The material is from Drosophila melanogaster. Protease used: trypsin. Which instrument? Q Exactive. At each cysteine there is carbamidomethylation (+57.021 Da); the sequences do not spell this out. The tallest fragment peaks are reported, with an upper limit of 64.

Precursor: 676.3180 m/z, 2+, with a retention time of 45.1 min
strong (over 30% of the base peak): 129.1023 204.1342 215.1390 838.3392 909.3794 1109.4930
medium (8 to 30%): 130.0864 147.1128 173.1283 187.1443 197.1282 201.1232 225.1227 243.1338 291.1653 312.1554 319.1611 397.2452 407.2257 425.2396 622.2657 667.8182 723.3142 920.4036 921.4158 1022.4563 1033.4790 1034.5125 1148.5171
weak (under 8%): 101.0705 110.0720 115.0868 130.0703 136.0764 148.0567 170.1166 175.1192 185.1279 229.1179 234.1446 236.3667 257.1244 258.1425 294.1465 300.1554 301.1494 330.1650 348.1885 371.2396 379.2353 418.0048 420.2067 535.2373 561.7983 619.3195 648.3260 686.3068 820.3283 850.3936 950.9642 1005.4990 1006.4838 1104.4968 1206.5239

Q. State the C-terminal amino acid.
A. Lysine (K)

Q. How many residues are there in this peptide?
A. 13 residues.

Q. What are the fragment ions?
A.
y9: 909.3794
a2: 215.1390
y8: 838.3392
y11: 1109.4930
y1-18: 129.1023
y7: 723.3142
int(IS): 201.1232
b3-18: 312.1554
int(IS-28): 173.1283
b2: 243.1338
y1-17: 130.0864
y10: 1022.4563
y6: 622.2657
y3: 291.1653
b2-18: 225.1227
b4-18: 425.2396
y1: 147.1128
b3: 330.1650
y2: 234.1446
y8-18: 820.3283
y4: 420.2067
y5: 535.2373
int(LAD): 300.1554
int(LA): 185.1279

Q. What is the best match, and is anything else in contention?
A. EISLADTSDEGSK - near certain, 99%

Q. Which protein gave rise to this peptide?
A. Trehalase (Trehl, A1ZAE9), residues 543 to 555; number of other genes with the same peptide: 1.

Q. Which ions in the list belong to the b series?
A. b2 and b3.

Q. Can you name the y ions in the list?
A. y1, y2, y3, y4, y5, y6, y7, y8, y9, y10 and y11.

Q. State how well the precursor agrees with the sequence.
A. We calculate m/z 676.3148, so the error is +4.7 ppm.